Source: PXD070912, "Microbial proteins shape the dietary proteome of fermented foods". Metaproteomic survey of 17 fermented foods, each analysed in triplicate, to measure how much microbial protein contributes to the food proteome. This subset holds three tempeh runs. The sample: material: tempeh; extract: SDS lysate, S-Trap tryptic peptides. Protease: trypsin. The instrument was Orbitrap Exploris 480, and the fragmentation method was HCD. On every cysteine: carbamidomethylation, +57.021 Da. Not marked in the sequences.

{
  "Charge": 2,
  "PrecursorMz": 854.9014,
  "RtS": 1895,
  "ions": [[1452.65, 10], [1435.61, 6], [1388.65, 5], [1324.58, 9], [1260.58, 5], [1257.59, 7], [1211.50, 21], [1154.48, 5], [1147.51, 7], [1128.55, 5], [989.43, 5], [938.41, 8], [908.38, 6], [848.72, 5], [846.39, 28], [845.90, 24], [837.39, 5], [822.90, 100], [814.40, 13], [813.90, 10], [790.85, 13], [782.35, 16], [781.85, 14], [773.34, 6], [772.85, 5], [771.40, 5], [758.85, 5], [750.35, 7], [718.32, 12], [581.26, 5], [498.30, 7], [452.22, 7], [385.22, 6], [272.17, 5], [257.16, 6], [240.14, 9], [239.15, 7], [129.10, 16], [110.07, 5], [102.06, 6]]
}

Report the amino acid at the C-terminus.
That is lysine (K).

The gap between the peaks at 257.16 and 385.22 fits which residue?
Difference 128.06, in line with glutamine (Q) (residue mass 128.06).

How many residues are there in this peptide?
Residue count: 15.

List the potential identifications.
KQQLGSEGYHEM(+15.99)GTK - 0.99

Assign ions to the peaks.
p-CH4SO++ at 822.90, p-NH3++ at 846.39, p-H2O++ at 845.90, y11 at 1211.50, y1-H2O at 129.10, y14-NH3++ at 782.35, b14++ at 781.85, y14++ at 790.85, y6 at 718.32, y13 at 1452.65, y12 at 1324.58, b2-NH3 at 240.14, y8 at 938.41, y11-CH4SO at 1147.51, b2-H2O at 239.15, b4 at 498.30, y4 at 452.22, b11 at 1257.59, b2 at 257.16, imm E at 102.06, b3 at 385.22, b14-NH3++ at 773.34, y13-NH3 at 1435.61, b7 at 771.40, y12-CH4SO at 1260.58, b10 at 1128.55, y5 at 581.26, y10 at 1154.48, y13-CH4SO at 1388.65, imm H at 110.07, b14-H2O++ at 772.85, y14-CH4SO++ at 758.85

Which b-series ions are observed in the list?
b2, b3, b4, b7, b10, b11 and b14.

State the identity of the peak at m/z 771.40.
The signal at m/z 771.40 is annotated b7: the first 7 residues (KQQLGSE), charge 1+.